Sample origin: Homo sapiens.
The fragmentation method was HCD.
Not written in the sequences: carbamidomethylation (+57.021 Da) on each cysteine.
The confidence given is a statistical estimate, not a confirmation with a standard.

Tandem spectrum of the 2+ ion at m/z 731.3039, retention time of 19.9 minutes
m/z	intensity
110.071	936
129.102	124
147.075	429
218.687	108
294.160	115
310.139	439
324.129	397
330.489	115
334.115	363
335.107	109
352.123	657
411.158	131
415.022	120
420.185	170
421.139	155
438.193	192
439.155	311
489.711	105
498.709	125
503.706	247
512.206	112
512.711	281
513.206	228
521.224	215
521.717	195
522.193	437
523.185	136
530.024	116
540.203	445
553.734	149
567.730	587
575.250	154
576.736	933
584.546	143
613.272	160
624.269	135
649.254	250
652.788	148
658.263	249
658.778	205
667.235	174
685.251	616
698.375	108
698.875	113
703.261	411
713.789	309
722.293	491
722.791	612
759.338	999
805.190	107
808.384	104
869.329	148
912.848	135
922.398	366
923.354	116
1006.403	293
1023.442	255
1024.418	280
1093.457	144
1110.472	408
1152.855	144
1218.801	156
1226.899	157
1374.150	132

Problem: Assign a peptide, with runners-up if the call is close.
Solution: (ac)-DGHSTYPSHQYQ (99%)

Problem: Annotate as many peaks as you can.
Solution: 110.07 is imm H | 147.08 is y1 | 310.14 is y2 | 324.13 is a3 | 334.12 is b3-H2O | 352.12 is b3 | 411.16 is a4 | 420.19 is y3-H2O | 421.14 is b4-H2O | 438.19 is y3 | 439.16 is b4 | 503.71 is b9-H2O++ | 512.21 is a5 | 512.71 is b9++ | 522.19 is b5-H2O | 540.20 is b5 | 567.73 is b10-H2O++ | 575.25 is y4 | 576.74 is b10++ | 613.27 is int PSHQY | 624.27 is y10++ | 649.25 is b11-H2O++ | 652.79 is y11++ | 658.26 is b11++ | 685.25 is b6-H2O | 703.26 is b6 | 722.29 is p-H2O++ | 722.79 is p-NH3++ | 759.34 is y6 | 869.33 is b8-H2O | 922.40 is y7 | 1006.40 is b9-H2O | 1023.44 is y8 | 1024.42 is b9 | 1093.46 is y9-NH3 | 1110.47 is y9

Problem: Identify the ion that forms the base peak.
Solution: It is y6 at m/z 759.338: the last 6 residues (PSHQYQ), charge 1+.